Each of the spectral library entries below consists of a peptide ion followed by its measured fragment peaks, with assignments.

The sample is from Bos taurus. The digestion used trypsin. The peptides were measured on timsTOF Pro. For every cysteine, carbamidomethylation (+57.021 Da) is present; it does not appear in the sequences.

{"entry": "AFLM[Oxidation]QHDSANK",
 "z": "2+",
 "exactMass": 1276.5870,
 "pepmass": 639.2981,
 "data": [[233.167, 21], [332.196, 24, "b(3)"], [393.148, 17], [398.121, 13], [405.240, 15], [429.785, 4], [433.697, 22], [452.733, 8], [475.725, 18], [476.568, 7], [480.236, 49], [485.198, 14], [496.243, 28], [500.415, 7], [526.248, 22], [529.184, 23], [530.240, 31], [530.750, 45], [534.250, 19, "y(5)"], [541.224, 4], [552.823, 25], [556.292, 19], [566.726, 19], [567.736, 22], [584.733, 13], [584.786, 20], [589.787, 31], [604.272, 23], [607.280, 44], [607.298, 55, "p-CH4SO^2+"], [633.571, 5], [641.489, 15], [650.237, 20], [668.326, 27], [671.312, 100, "y(6)"], [686.283, 27], [782.338, 8, "y(7)-NH3"], [794.402, 16], [799.366, 59, "y(7)"], [799.398, 20], [800.290, 24], [811.431, 11], [821.455, 18], [851.411, 10], [864.396, 13], [882.399, 19, "y(8)-CH4SO"], [893.358, 15], [911.373, 10], [921.347, 13], [921.385, 10], [929.363, 23], [946.382, 8], [949.583, 20], [953.444, 14, "b(9)-CH4SO"], [974.448, 21], [995.483, 16, "y(9)-CH4SO"], [1018.446, 10], [1043.455, 11], [1059.485, 17, "y(9)"], [1061.669, 10], [1133.477, 11]]}
ID confidence: secure, 99%

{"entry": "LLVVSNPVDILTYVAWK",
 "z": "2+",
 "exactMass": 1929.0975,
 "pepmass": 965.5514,
 "data": [[227.174, 10, "b(2)"], [301.151, 9, "VSN internal"], [312.152, 6, "PVD internal"], [326.241, 41, "b(3)"], [326.249, 32], [328.247, 6], [380.268, 5], [385.282, 5], [398.246, 5], [404.227, 26, "y(3)"], [410.196, 6], [425.311, 21, "b(4)"], [428.246, 5], [435.219, 5, "TYVA internal"], [478.263, 6], [495.334, 5], [503.288, 8, "y(4)"], [507.296, 5], [509.306, 29], [512.337, 20, "b(5)"], [512.352, 5], [519.286, 5], [527.317, 8], [550.226, 5], [552.369, 6], [564.359, 7], [565.355, 5], [581.367, 5], [591.349, 16], [596.338, 6], [598.389, 7, "a(6)"], [608.377, 33, "b(6)-H2O"], [609.358, 22, "b(6)-NH3"], [626.378, 26, "b(6)"], [651.858, 19], [652.413, 6], [666.357, 9, "y(5)"], [705.386, 8], [709.896, 6, "y(12)^2+"], [710.377, 7], [767.404, 35, "y(6)"], [777.413, 7], [784.424, 6], [792.928, 6], [793.928, 6, "y(14)-H2O^2+"], [802.939, 19, "y(14)^2+"], [838.462, 9], [858.294, 6], [873.500, 11], [880.494, 30, "y(7)"], [901.902, 7], [926.029, 6], [956.526, 7], [993.574, 19, "y(8)"], [1108.592, 14, "y(9)"], [1163.714, 7, "b(11)"], [1207.676, 11, "y(10)"], [1207.738, 5], [1304.713, 71, "y(11)"], [1419.763, 12], [1505.788, 20, "y(13)"], [1703.922, 21, "y(15)"], [1912.096, 17], [1930.095, 100, "p"]]}
ID confidence: probable, 90%
Close rivals: LIVVSNPVDILTYVAWK - outside chance, 10%

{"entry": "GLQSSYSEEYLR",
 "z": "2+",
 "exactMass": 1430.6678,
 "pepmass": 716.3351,
 "data": [[216.098, 8, "QS internal"], [228.134, 4], [244.158, 4], [271.175, 18, "a(3)"], [339.208, 4], [365.732, 3], [386.204, 4, "b(4)"], [421.164, 6], [427.233, 5], [431.156, 3], [451.263, 7, "y(3)"], [452.171, 4], [455.227, 6, "b(5)-H2O"], [465.244, 4], [470.223, 4], [487.204, 7], [488.191, 4], [503.272, 4], [509.186, 5, "YSEE internal"], [514.740, 5, "y(8)-H2O^2+"], [551.675, 4], [565.776, 4], [568.323, 3], [571.239, 3], [573.802, 5], [580.308, 14, "y(4)"], [588.764, 6], [591.298, 3], [593.645, 4], [598.636, 7], [605.306, 4], [609.295, 5], [615.261, 5], [616.357, 10], [618.264, 4], [624.818, 4], [628.373, 5], [631.281, 7, "y(10)^2+"], [637.232, 6], [640.873, 4], [653.288, 4], [662.880, 4], [670.298, 4], [675.841, 4], [684.873, 3], [699.370, 3], [709.342, 27, "y(5)"], [796.376, 64, "y(6)"], [828.292, 4], [844.483, 4], [945.510, 4], [946.505, 8], [959.438, 51, "y(7)"], [1046.473, 28, "y(8)"], [1047.474, 34, "y(8) iso1"], [1048.511, 4], [1116.495, 6], [1133.501, 100, "y(9)"], [1202.614, 5], [1226.533, 5], [1243.547, 41, "y(10)-H2O"], [1244.515, 3, "y(10)-NH3"], [1245.542, 5], [1262.578, 4]]}
ID confidence: secure, 99%

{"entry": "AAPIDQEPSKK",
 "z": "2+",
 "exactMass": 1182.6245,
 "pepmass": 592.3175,
 "data": [[272.735, 3], [275.752, 2], [306.144, 4], [358.702, 4, "y(6)^2+"], [361.128, 3], [362.236, 4, "y(3)"], [406.732, 8], [427.236, 2], [431.036, 2], [436.219, 2], [437.197, 3], [441.298, 3], [442.225, 2, "EPSK internal"], [443.306, 3], [450.743, 3], [457.735, 6], [459.265, 3], [459.289, 7, "y(4)"], [461.293, 3], [464.246, 5, "y(8)-NH3^2+"], [472.754, 4, "y(8)^2+"], [498.741, 2], [504.682, 3], [504.791, 2], [506.680, 2], [512.267, 2, "y(9)-H2O^2+"], [520.720, 14], [521.279, 55, "y(9)^2+"], [521.303, 4], [521.589, 2], [538.739, 2], [552.313, 4], [555.277, 3], [556.798, 12, "y(10)^2+"], [566.236, 3], [570.317, 3, "y(5)-H2O"], [571.307, 3, "y(5)-NH3"], [583.268, 4, "PIDQE internal"], [584.167, 4], [584.281, 4], [588.338, 2, "y(5)"], [588.354, 2], [633.338, 4], [699.357, 2, "y(6)-NH3"], [716.383, 7, "y(6)"], [749.337, 2], [770.915, 2], [830.387, 2], [831.416, 64, "y(7)"], [845.063, 2], [895.368, 2], [895.449, 6], [919.431, 2], [927.482, 3, "y(8)-NH3"], [944.481, 8], [944.506, 7, "y(8)"], [945.495, 12], [954.482, 2], [1028.468, 3], [1037.533, 3, "b(10)"], [1041.533, 4], [1041.551, 100], [1041.561, 6, "y(9)"], [1112.586, 5, "y(10)"]]}
ID confidence: secure, 99%